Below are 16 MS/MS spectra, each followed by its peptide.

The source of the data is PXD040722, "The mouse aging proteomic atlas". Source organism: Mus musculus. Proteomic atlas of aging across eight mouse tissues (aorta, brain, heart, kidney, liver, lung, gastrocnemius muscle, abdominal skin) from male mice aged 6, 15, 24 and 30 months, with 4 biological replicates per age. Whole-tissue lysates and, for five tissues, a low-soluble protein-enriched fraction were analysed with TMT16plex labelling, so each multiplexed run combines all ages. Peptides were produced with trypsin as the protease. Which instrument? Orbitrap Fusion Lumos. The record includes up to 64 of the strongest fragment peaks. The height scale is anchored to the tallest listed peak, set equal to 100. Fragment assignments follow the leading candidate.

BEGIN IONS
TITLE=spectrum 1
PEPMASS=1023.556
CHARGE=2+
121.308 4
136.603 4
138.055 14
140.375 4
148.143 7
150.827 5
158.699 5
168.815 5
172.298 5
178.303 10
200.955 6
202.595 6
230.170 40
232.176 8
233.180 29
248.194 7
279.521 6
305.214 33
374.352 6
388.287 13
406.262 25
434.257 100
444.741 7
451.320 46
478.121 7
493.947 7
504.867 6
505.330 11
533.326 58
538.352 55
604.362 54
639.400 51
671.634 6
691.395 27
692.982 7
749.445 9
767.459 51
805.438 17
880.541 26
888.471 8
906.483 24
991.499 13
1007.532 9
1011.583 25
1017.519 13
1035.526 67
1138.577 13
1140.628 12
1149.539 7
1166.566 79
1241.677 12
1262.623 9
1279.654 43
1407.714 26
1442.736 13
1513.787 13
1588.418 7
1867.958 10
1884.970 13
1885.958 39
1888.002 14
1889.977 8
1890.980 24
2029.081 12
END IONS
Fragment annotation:
- b1, 434.257
- b8, 1166.566
- b7, 1035.526
- b2, 533.326
- y2, 538.352
- b3, 604.362
- y3, 639.400
- y4, 767.459
- y1, 451.320
- b9, 1279.654
- cleaved tag, 305.214
- b4, 691.395
- y5, 880.541
- b10, 1407.714
- a1, 406.262
- y6, 1011.583
- b6, 906.483
- b5, 805.438
- y11, 1513.787
- y10, 1442.736
- a8, 1138.577
- b7-H2O, 1017.519
- y8, 1241.677
- y7, 1140.628
- a2, 505.330
- b9-NH3, 1262.623
- y4-H2O, 749.445
- a7, 1007.532
- b6-H2O, 888.471
- b8-NH3, 1149.539
Possible identities:
- [TMTpro]-EVASNTEMIQTSK[TMTpro]	99%
Modified residues: a TMTpro tag on the N-terminus and a TMTpro tag on K13

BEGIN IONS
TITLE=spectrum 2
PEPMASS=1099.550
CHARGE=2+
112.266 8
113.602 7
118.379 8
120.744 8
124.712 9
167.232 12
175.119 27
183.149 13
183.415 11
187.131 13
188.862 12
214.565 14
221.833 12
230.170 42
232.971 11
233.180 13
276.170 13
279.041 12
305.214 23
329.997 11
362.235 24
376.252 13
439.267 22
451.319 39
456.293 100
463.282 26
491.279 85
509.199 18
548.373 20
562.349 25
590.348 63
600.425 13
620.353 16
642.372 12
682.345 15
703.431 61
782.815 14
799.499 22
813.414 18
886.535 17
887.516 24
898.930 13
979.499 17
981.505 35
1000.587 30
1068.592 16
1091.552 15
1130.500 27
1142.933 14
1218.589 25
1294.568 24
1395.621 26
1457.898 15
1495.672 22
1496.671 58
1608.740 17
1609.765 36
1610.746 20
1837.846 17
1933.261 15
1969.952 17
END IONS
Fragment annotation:
- y4, 456.293
- b2, 491.279
- b3, 590.348
- b4, 703.431
- y9, 981.505
- y1, 175.119
- y10, 1130.500
- a2, 463.282
- a3, 562.349
- b6-H2O, 887.516
- b1, 362.235
- cleaved tag, 305.214
- y13, 1495.672
- y4-NH3, 439.267
- y7, 813.414
- y14, 1608.740
- b7, 1068.592
- y6-NH3, 682.345
Possible identities:
- [+304.2071]-GEVITTYC[+45.9877]PANNEPIAR	90%

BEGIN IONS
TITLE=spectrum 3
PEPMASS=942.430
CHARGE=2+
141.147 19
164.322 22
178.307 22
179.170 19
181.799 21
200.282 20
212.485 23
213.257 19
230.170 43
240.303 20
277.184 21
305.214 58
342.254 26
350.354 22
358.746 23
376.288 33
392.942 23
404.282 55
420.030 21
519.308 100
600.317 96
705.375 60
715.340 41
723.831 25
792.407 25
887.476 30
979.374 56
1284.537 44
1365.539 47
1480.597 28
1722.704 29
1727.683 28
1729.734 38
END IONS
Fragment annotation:
- b2, 519.308
- y2, 600.317
- b4, 705.375
- cleaved tag, 305.214
- y5, 979.374
- b1, 404.282
- y9, 1365.539
- b9, 1284.537
- y3, 715.340
- a1, 376.288
- b6-H2O, 887.476
- y10, 1480.597
- b5, 792.407
Possible identities:
- [+304.2071]-VDGESLC[+45.9877]DDC[+45.9877]K[+304.2071]	90%

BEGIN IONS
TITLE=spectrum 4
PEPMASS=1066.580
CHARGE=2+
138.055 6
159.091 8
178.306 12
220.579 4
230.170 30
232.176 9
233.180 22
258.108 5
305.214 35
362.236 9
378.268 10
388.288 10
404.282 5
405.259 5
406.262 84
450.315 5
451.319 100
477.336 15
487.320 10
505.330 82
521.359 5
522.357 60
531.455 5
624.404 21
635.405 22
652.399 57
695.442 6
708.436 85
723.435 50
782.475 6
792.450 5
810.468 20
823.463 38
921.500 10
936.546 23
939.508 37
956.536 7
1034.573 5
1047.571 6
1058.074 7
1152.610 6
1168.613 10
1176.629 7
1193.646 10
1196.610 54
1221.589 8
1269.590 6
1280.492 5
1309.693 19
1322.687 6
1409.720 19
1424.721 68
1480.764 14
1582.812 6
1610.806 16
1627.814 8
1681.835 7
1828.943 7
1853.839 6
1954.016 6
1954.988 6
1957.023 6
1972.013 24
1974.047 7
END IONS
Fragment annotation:
- y1, 451.319
- y3, 708.436
- b1, 406.262
- b2, 505.330
- b10, 1424.721
- y2, 522.357
- b3, 652.399
- b8, 1196.610
- b4, 723.435
- y4, 823.463
- b6, 939.508
- cleaved tag, 305.214
- y5, 936.546
- a3, 624.404
- b5, 810.468
- b9, 1309.693
- y9, 1409.720
- b11, 1610.806
- a2, 477.336
- y10, 1480.764
- b2-H2O, 487.320
- b6-H2O, 921.500
- y7, 1193.646
- a1, 378.268
- a8, 1168.613
- y11, 1627.814
- Imm-W, 159.091
- y7-NH3, 1176.629
- b12, 1681.835
- prec-NH3²⁺, 1058.074
- a11, 1582.812
- a4, 695.442
- y8, 1322.687
- y6-H2O, 1047.571
- a5, 782.475
- b5-H2O, 792.450
- internal EQ, 258.108
Possible identities:
- [TMTpro]-TVFASEQELDWAK[TMTpro]	99%
Modified residues: a TMTpro tag on the N-terminus and a TMTpro tag on K13

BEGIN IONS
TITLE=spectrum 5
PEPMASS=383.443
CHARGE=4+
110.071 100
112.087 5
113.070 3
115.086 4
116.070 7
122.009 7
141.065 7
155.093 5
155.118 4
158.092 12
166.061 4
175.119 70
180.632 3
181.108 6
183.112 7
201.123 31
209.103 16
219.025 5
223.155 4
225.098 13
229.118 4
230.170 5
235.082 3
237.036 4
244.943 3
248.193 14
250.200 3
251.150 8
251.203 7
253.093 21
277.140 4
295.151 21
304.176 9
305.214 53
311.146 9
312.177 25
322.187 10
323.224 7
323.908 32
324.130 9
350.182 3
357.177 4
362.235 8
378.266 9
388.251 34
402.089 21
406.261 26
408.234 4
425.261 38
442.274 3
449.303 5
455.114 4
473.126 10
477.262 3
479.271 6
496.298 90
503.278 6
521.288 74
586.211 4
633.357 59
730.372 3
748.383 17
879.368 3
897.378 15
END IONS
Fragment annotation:
- Imm-H, 110.071
- y4, 496.298
- b2, 521.288
- y1, 175.119
- y5, 633.357
- cleaved tag, 305.214
- y3, 425.261
- internal DL-CO, 201.123
- b1, 406.261
- y2, 312.177
- internal DH, 253.093
- y2-NH3, 295.151
- internal C[+45.9877]DH, 402.089
- y6, 748.383
- internal HA, 209.103
- y7, 897.378
- internal DH-CO, 225.098
- y1-NH3, 158.092
- internal HAL, 322.187
- internal C[+45.9877]DHA, 473.126
- internal DHA, 324.130
- a1, 378.266
- internal LH, 251.150
- internal HA-CO, 181.108
- b2-H2O, 503.278
- y4-NH3, 479.271
- Imm-R-NH3, 112.087
- y3-NH3, 408.234
- internal DL, 229.118
- internal LH-CO, 223.155
- y6-H2O, 730.372
- y7-H2O, 879.368
Possible identities:
- [+304.2071]-TDLC[+45.9877]DHALHR	90%

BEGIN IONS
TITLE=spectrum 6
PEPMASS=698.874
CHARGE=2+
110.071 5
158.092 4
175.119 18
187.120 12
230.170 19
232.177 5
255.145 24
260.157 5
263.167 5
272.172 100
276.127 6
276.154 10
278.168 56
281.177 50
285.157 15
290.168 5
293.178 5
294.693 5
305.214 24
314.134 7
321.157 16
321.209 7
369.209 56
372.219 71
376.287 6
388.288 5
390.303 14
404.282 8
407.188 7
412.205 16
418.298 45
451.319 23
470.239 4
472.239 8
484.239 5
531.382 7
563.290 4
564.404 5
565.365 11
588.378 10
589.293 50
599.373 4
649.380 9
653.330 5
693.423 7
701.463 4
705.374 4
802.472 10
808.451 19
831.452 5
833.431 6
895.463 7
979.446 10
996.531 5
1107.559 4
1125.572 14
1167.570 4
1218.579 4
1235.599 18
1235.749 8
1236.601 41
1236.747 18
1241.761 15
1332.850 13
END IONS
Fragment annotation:
- y2, 272.172
- y5, 589.293
- b1, 418.298
- y2-NH3, 255.145
- cleaved tag, 305.214
- b4, 808.451
- y1, 175.119
- a1, 390.303
- b7, 1125.572
- b2, 565.365
- y8, 979.446
- b3, 693.423
- b6, 996.531
- b7-H2O, 1107.559
- y1-NH3, 158.092
Possible identities:
- [TMTpro]-LFQDSTEPR	99%
Modified residues: a TMTpro tag on the N-terminus

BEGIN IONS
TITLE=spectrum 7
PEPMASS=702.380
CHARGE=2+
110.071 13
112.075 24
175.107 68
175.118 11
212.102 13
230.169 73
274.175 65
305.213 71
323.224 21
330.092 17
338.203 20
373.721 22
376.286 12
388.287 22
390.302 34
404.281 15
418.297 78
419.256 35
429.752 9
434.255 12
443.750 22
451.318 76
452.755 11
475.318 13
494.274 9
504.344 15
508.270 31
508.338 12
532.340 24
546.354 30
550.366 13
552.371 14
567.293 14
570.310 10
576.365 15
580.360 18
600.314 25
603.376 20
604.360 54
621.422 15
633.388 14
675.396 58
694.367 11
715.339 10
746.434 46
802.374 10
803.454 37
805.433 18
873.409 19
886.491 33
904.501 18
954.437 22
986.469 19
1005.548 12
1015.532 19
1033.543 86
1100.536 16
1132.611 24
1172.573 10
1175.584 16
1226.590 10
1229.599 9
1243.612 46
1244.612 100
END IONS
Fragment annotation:
- b1, 418.297
- y1, 451.318
- cleaved tag, 305.213
- a1, 390.302
- y2, 580.360
- b2, 567.293
Possible identities:
- [+304.2071]-LC[+45.9877]AGEEK[+304.2071]	90%

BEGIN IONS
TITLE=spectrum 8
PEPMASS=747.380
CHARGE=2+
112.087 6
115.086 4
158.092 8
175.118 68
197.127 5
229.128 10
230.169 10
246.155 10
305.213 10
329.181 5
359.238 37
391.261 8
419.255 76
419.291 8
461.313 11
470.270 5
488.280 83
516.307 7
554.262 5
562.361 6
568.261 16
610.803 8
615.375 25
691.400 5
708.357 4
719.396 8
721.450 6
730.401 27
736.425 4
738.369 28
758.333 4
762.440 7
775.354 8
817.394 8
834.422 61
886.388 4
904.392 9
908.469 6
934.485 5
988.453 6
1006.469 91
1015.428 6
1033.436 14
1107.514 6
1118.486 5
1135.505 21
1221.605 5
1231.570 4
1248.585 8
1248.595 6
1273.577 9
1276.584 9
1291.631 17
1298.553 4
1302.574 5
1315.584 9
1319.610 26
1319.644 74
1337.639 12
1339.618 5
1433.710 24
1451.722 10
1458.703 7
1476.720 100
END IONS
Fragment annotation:
- b6, 1006.469
- y4, 488.280
- b9, 1319.644
- y1, 175.118
- b4, 834.422
- y3, 359.238
- prec-H2O²⁺, 738.369
- b7, 1135.505
- a9, 1291.631
- b7²⁺, 568.261
- y9, 1033.436
- b1, 461.313
- y2, 246.155
- cleaved tag, 305.213
- y2-NH3, 229.128
- y8, 904.392
- b3, 719.396
- y1-NH3, 158.092
- y7, 775.354
- b4-NH3, 817.394
- b8, 1248.595
- a7, 1107.514
- y9-H2O, 1015.428
- a2, 562.361
- Imm-R-NH3, 112.087
- b6-H2O, 988.453
- y4-H2O, 470.270
- b7-NH3, 1118.486
- a3, 691.400
- y8-H2O, 886.388
- b8-NH3, 1231.570
- y7-NH3, 758.333
Possible identities:
- [TMTpro]-REEDGDELAR	99%
Modified residues: a TMTpro tag on the N-terminus

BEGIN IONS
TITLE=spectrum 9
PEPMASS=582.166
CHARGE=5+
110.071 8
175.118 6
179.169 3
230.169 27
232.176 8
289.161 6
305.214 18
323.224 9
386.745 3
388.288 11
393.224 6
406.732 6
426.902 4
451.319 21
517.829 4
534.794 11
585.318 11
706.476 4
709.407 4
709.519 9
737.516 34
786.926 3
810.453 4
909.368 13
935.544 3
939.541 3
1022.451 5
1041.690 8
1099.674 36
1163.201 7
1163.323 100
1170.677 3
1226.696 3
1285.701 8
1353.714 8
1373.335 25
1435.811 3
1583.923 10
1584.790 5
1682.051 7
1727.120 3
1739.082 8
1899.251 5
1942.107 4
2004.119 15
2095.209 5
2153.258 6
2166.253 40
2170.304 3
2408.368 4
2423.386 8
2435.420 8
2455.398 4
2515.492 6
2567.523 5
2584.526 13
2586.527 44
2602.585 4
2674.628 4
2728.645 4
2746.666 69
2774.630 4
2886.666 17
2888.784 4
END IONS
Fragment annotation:
- b1, 737.516
- y1, 451.319
- cleaved tag, 305.214
- a1, 709.519
- y11-NH3, 2153.258
- b6, 1899.251
- y3, 709.407
- y4, 810.453
- b4²⁺, 517.829
- y11, 2170.304
Possible identities:
- [TMTpro]-K[TMTpro]PAEK[TMTpro]K[TMTpro]PTTEEK[TMTpro]	90%
Modified residues: a TMTpro tag on the N-terminus, a TMTpro tag on K1, a TMTpro tag on K5, a TMTpro tag on K6 and a TMTpro tag on K12

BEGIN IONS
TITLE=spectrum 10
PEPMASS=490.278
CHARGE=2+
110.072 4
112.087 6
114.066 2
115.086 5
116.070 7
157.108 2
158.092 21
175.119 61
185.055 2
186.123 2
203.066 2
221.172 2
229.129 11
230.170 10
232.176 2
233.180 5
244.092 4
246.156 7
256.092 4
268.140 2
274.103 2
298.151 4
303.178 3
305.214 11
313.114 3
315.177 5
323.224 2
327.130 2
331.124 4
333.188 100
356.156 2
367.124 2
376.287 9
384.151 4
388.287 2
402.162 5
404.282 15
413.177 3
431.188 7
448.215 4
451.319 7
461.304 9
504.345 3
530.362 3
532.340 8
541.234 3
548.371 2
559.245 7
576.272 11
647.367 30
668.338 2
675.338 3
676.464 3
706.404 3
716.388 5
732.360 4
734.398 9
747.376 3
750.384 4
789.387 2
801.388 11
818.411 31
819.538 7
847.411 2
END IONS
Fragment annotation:
- y3, 333.188
- y1, 175.119
- b4, 647.367
- y1-NH3, 158.092
- b1, 404.282
- y2-NH3, 229.129
- cleaved tag, 305.214
- y6, 576.272
- b2, 461.304
- b5, 734.398
- a1, 376.287
- b3, 532.340
- y2, 246.156
- y4-NH3, 431.188
- y6-NH3, 559.245
- Imm-R-NH3, 112.087
- y3-H2O, 315.177
- b5-H2O, 716.388
- internal ADS-H2O, 256.092
- y4, 448.215
- internal GAD, 244.092
- internal GADS, 331.124
- a3, 504.345
- a5, 706.404
- internal DS-H2O, 185.055
- internal DS, 203.066
- y1-H2O, 157.108
- internal ADS, 274.103
Possible identities:
- [TMTpro]-VGADSAR	99%
Modified residues: a TMTpro tag on the N-terminus

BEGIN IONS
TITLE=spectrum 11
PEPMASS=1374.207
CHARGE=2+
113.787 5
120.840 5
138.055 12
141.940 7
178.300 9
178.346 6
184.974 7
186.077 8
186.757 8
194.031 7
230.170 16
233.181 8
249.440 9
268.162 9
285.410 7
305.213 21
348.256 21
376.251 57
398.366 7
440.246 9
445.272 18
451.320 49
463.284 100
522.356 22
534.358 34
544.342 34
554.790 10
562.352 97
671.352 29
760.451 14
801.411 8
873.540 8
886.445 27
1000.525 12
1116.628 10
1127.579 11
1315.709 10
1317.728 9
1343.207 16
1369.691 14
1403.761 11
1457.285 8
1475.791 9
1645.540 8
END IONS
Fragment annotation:
- b2, 463.284
- b3, 562.352
- b1, 376.251
- y1, 451.320
- a3, 534.358
- b3-H2O, 544.342
- y3, 671.352
- y5, 886.445
- y2, 522.356
- cleaved tag, 305.213
- a1, 348.256
- b2-H2O, 445.272
- b5, 760.451
- y7, 1127.579
- b10, 1315.709
- b8, 1116.628
- b6, 873.540
Possible identities:
- [+304.2071]-ASVPTIQDQASAM[+15.9949]QLSQC[+45.9877]AK[+304.2071]	90%

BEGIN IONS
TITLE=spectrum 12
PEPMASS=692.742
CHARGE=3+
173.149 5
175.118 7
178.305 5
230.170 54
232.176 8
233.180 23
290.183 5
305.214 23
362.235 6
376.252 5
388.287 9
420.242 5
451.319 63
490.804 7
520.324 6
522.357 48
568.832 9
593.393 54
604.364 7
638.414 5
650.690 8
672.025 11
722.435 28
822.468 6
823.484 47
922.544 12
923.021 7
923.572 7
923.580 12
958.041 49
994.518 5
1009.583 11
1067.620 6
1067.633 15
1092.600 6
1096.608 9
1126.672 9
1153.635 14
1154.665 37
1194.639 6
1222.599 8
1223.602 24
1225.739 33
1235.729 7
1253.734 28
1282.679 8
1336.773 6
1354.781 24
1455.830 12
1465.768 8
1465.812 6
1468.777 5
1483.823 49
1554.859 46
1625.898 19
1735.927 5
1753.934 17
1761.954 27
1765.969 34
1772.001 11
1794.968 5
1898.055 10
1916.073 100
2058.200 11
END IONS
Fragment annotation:
- y1, 451.319
- y3, 593.393
- b9, 1483.823
- y2, 522.357
- y5, 823.484
- b10, 1554.859
- b6, 1154.665
- a7, 1225.739
- b7, 1253.734
- y4, 722.435
- b8, 1354.781
- cleaved tag, 305.214
- b11, 1625.898
- b5, 1067.633
- y9, 1153.635
- b3, 923.580
- y6, 922.544
- a9, 1455.830
- y7, 1009.583
- b6-H2O²⁺, 568.832
- y8, 1096.608
- a6, 1126.672
- y10, 1282.679
- b4²⁺, 490.804
- b7-H2O, 1235.729
- b9-H2O, 1465.812
- b8-H2O, 1336.773
- b1, 362.235
Possible identities:
- [TMTpro]-GK[TMTpro]EGSSVTEAAK[TMTpro]	99%
Modified residues: a TMTpro tag on the N-terminus, a TMTpro tag on K2 and a TMTpro tag on K12

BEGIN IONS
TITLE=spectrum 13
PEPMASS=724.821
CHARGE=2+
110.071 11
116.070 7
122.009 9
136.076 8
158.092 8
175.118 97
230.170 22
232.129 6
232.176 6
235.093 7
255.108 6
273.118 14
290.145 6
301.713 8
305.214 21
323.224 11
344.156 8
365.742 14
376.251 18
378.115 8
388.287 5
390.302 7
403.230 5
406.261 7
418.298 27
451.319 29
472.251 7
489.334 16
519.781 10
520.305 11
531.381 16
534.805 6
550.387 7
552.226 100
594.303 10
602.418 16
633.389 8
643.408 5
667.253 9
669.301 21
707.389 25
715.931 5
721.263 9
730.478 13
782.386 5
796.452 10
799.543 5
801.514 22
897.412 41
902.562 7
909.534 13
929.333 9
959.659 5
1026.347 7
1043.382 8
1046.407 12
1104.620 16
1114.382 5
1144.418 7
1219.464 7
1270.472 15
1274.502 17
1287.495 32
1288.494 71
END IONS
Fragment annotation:
- y4, 552.226
- y1, 175.118
- b5, 897.412
- b3, 669.301
- cleaved tag, 305.214
- y2-NH3, 273.118
- b6, 1046.407
- b2, 520.305
- y5, 667.253
- y7, 929.333
- y1-NH3, 158.092
- internal C[+45.9877]LD, 378.115
- y8, 1043.382
- b1, 406.261
- y8-NH3, 1026.347
- y2, 290.145
- y3, 403.230
- b4, 782.386
Possible identities:
- [+304.2071]-TNC[+45.9877]LDC[+45.9877]LDR	90%

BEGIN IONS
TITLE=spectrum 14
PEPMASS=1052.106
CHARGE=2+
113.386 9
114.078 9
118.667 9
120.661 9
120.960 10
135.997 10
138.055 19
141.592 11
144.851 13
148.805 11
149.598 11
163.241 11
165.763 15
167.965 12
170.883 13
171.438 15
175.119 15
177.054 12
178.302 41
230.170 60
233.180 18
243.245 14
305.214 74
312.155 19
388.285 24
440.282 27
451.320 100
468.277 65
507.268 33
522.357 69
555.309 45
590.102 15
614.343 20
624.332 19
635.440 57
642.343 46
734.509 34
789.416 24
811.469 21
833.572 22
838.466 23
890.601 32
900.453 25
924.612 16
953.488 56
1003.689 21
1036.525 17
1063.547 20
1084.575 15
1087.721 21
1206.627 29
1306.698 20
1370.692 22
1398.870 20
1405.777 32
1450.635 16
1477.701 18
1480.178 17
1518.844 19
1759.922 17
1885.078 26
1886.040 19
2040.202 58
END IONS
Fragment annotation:
- y1, 451.320
- cleaved tag, 305.214
- y2, 522.357
- b1, 468.277
- y3, 635.440
- b6, 953.488
- b3, 642.343
- b2, 555.309
- y4, 734.509
- y6, 890.601
- b9-CH4SO, 1206.627
- a1, 440.282
- b5, 838.466
- y5, 833.572
- y7, 1003.689
- a3, 614.343
- b3-H2O, 624.332
- internal PVD, 312.155
- b7-CH4SO, 1036.525
Possible identities:
- [TMTpro]-YSSPVDM[Oxidation]LGVVLAK[TMTpro]	99%
Modified residues: a TMTpro tag on the N-terminus, oxidation on M7 and a TMTpro tag on K14

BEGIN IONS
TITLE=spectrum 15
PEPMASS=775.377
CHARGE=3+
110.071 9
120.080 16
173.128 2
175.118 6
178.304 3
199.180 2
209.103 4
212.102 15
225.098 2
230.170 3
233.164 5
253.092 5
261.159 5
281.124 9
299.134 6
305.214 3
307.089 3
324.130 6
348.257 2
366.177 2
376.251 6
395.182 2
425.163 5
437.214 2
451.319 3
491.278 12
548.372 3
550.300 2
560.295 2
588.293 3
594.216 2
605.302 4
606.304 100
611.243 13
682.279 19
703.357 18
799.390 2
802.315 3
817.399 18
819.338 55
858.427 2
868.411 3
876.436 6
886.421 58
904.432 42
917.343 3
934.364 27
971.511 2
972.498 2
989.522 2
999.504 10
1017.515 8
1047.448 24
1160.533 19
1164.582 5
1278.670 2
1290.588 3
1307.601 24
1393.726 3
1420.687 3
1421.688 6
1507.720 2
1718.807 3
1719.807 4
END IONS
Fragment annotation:
- b3, 606.304
- b6-H2O, 886.421
- y6, 819.338
- b6, 904.432
- y7, 934.364
- y10, 1307.601
- y8, 1047.448
- y5, 682.279
- y9, 1160.533
- b5, 817.399
- b4, 703.357
- Imm-F, 120.080
- internal PN, 212.102
- y4, 611.243
- b2, 491.278
- b7-H2O, 999.504
- internal PNS-H2O, 281.124
- Imm-H, 110.071
- b7, 1017.515
- a6, 876.436
- b1, 376.251
- y1, 175.118
- internal PNS, 299.134
- internal DHA, 324.130
- y3, 425.163
- internal IF-CO, 233.164
- b8, 1164.582
- internal IF, 261.159
- internal DH, 253.092
- internal HA, 209.103
- y14 M+1, 1719.807
- cleaved tag, 305.214
- y6-NH3, 802.315
- y2-NH3, 307.089
- b3-H2O, 588.293
- y14, 1718.807
- y11, 1420.687
- y7-NH3, 917.343
- internal IDHA, 437.214
- internal IDH, 366.177
- a1, 348.257
- b5-H2O, 799.390
- internal DH-CO, 225.098
- a7, 989.522
- y4-NH3, 594.216
- y12, 1507.720
- internal HAW, 395.182
Possible identities:
- [+304.2071]-ADDPNSIFLIDHAWTC[+45.9877]R	90%

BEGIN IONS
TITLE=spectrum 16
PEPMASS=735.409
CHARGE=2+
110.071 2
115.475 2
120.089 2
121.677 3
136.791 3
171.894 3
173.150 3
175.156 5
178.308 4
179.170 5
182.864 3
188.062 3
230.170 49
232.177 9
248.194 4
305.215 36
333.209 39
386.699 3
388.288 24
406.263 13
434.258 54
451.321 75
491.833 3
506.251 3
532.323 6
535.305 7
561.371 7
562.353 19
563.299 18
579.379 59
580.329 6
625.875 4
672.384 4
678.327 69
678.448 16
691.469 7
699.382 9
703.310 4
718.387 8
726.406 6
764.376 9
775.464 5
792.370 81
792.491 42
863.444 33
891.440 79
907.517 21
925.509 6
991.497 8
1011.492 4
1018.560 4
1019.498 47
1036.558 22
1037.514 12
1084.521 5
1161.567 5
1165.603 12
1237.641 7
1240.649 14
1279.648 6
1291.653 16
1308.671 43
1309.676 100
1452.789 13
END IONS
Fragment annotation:
- b4, 792.370
- b5, 891.440
- y1, 451.321
- b3, 678.327
- y2, 579.379
- b1, 434.258
- b6, 1019.498
- y4, 792.491
- cleaved tag, 305.215
- a5, 863.444
- y6, 1036.558
- y5, 907.517
- y2-NH3, 562.353
- b2, 563.299
- y3, 678.448
- a1, 406.263
- a4, 764.376
- a6, 991.497
- y2-H2O, 561.371
- a2, 535.305
- prec-H2O²⁺, 726.406
- y4-NH3, 775.464
- y6-H2O, 1018.560
Possible identities:
- [TMTpro]-EEDNVQK[TMTpro]	99%
Modified residues: a TMTpro tag on the N-terminus and a TMTpro tag on K7